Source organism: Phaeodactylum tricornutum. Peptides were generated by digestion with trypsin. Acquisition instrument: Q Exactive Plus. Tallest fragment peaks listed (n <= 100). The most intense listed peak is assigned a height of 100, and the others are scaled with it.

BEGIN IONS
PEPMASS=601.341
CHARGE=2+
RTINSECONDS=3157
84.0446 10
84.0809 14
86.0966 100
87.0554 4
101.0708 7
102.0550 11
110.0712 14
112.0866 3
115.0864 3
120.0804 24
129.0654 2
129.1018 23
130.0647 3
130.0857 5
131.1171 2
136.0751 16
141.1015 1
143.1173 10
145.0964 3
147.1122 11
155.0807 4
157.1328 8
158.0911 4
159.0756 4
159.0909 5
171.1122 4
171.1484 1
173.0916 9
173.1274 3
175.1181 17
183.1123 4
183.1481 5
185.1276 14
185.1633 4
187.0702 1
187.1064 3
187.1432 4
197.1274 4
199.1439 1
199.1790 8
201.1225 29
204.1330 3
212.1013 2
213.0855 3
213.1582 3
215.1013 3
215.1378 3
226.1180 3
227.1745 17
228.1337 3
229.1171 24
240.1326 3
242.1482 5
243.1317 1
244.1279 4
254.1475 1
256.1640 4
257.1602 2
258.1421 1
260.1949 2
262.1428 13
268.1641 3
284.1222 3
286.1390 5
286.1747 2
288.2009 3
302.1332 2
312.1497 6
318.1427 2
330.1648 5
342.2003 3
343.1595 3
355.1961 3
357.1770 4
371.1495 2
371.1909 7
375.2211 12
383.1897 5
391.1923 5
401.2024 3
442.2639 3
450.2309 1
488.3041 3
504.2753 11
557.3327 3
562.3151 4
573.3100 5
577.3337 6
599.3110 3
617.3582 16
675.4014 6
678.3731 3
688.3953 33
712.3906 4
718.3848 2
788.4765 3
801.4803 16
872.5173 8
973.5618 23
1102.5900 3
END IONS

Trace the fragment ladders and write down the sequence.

Precursor m/z 601.341 at 2+ works out to 1200.667 Da neutral mass.

y series, C-terminal residue first, counted from water plus a proton (19.018):
y1 175.1181: +156.1003 = R
y3 391.1923: +216.0742 = a gap consistent with D + T, or E + S
y4 504.2753: +113.0830 = L/I
y5 617.3582: +113.0829 = L/I
y6 688.3953: +71.0371 = A
y7 801.4803: +113.0850 = L/I
y8 872.5173: +71.0370 = A
y9 973.5618: +101.0445 = T
Beyond the last y ion, up to the whole peptide (MH+): 228.11 = a gap consistent with D + L/I, or E + V, or M + P

Reading from the N-terminal end, the b series starts at a proton (1.007):
b2 229.1171: +228.1098 = a gap consistent with D + L/I, or E + V, or M + P
b3 330.1648: +101.0477 = T
b4 401.2024: +71.0376 = A

Reading, N- to C-terminus: (228.1098 Da)TALALL(216.0742 Da)R (unresolved stretches are given as masses). Mass does not tell L from I, so L stands for either.

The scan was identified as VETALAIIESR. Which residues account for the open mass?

The gap of 228.1098 is VE, calculated 228.111.
The gap of 216.0742 is ES, calculated 216.075.
Peptide mass: 1200.671 Da (calculated).

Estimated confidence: confident
Annotation: [(84.0446, "immonium E-H2O"), (86.0966, "immonium L/I"), (102.0550, "immonium E"), (112.0866, "immonium R-NH3"), (145.0964, "int(TA-CO)"), (155.0807, "int(TA-H2O)"), (157.1328, "int(AL-CO)"), (158.0911, "y(1)-NH3"), (173.0916, "int(TA)"), (175.1181, "y(1)"), (185.1276, "int(AL)"), (199.1790, "int(II-CO)"), (201.1225, "a(2)"), (215.1378, "int(IE-CO)"), (227.1745, "int(II)"), (229.1171, "b(2)"), (243.1317, "int(IE)"), (256.1640, "int(ALA)"), (268.1641, "int(TAL-H2O)"), (284.1222, "int(ETA-H2O)"), (286.1747, "int(TAL)"), (302.1332, "int(ETA)"), (330.1648, "b(3)"), (383.1897, "b(4)-H2O"), (391.1923, "y(3)"), (401.2024, "b(4)"), (504.2753, "y(4)"), (617.3582, "y(5)"), (688.3953, "y(6)"), (801.4803, "y(7)"), (872.5173, "y(8)"), (973.5618, "y(9)")]